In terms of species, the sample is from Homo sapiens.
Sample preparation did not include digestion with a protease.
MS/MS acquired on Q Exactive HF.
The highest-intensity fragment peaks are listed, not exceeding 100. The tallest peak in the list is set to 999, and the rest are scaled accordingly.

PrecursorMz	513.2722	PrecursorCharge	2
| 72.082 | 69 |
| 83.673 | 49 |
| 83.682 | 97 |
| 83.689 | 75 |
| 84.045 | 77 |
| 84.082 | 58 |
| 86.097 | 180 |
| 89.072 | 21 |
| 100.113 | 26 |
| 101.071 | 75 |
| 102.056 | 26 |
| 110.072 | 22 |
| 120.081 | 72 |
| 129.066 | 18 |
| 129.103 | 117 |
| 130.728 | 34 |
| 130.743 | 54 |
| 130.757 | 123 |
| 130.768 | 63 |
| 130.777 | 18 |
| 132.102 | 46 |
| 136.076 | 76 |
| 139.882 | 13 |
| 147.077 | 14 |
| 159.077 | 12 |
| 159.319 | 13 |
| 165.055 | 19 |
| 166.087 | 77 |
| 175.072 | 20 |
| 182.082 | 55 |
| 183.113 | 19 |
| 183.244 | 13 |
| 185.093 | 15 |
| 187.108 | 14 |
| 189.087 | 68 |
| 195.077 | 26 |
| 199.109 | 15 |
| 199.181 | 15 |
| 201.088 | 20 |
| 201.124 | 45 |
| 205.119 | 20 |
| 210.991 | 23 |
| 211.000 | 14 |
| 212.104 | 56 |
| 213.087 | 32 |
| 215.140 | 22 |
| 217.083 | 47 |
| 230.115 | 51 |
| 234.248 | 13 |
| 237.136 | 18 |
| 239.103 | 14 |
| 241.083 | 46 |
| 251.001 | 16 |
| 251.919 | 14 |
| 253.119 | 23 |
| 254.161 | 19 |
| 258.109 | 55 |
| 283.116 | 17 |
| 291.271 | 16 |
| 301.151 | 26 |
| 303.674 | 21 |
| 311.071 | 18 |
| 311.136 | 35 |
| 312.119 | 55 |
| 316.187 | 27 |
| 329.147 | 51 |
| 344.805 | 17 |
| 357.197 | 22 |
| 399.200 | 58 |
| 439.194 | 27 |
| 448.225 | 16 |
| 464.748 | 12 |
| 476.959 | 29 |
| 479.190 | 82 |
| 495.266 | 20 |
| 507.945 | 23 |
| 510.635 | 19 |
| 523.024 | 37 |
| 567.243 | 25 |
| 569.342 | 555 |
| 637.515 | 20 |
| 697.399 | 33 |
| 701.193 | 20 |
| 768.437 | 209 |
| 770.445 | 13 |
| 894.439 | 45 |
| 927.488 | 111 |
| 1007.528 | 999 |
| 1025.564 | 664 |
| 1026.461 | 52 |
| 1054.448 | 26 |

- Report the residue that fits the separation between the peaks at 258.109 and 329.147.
  Observed difference: 71.038. Matching residue: alanine (A). Residue mass: 71.037.

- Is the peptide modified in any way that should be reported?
  None to report.

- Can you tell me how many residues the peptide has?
  9 residues long.

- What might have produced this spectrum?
  QEAQPRPSL
Estimated confidence: 99%

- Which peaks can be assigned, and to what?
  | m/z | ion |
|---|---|
| 132.10 | y1 +L |
| 316.19 | y3 +PS |
| 569.34 | y5 +PR |
| 697.40 | y6 +Q |
| 768.44 | y7 +A |
| 258.11 | b2 +QE |
| 329.15 | b3 +A |
| 894.44 | b8 |
| 201.12 | y2-H2O |
| 241.08 | b2-NH3 |
| 311.14 | b3-H2O |
| 312.12 | b3-NH3 |
| 439.19 | b4-H2O |
| 101.07 | a1 |
| 230.12 | a2 |
| 301.15 | a3 |
| 84.05 | immonium E-H2O |
| 86.10 | immonium L/I |
| 102.06 | immonium E |

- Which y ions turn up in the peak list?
  y1, y3, y5, y6 and y7.

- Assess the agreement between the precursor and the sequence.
  The m/z should be 513.2724 in theory, so the error is -0.3 ppm.

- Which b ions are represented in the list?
  b2, b3 and b8.

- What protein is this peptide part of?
  Ras-related protein Rab-44 (RAB44, Q7Z6P3), residues 771 to 779.